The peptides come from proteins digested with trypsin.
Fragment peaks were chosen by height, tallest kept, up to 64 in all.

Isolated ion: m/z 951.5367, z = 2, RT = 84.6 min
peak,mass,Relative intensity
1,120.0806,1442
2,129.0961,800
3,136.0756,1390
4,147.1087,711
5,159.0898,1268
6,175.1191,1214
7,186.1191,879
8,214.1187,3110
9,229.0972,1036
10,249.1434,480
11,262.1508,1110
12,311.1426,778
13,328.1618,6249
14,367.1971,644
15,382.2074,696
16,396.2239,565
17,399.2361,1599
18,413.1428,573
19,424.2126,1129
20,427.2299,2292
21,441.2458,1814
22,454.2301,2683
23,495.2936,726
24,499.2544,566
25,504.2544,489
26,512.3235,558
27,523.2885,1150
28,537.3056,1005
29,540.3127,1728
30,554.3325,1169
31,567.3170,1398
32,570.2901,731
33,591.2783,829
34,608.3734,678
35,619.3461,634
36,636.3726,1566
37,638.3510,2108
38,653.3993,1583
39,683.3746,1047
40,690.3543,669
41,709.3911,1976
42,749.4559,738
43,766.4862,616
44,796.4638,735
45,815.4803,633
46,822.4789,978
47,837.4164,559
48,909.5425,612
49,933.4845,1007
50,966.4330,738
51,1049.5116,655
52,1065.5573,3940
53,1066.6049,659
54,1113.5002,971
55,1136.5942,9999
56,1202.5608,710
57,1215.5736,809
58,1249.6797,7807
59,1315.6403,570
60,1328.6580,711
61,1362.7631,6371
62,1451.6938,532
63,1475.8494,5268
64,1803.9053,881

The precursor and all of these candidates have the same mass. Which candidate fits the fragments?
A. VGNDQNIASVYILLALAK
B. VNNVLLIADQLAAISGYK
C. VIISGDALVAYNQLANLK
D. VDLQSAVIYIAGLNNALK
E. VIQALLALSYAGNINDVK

Option B.

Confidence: 99%
What each peak is:
136.0756	Imm-Y
214.1187	b2
328.1618	b3
367.1971	y3
399.2361	a4
427.2299	b4
441.2458	int(NNVL)
454.2301	y4
512.3235	a5
523.2885	b5-17
540.3127	b5
567.3170	y5
636.3726	b6-17
638.3510	y6
653.3993	b6
709.3911	y7
749.4559	b7-17
766.4862	b7
822.4789	y8
1065.5573	y10
1136.5942	y11
1249.6797	y12
1362.7631	y13
1475.8494	y14
Probable second peptide in the scan: SGDYWTTFIDDTPQLFEM(ox)VSSQNR, 3+, precursor 951.76. Ions: y1 175.1191, y4 504.2544, y6 690.3543, y8 966.4330, y9 1113.5002, y12 1451.6938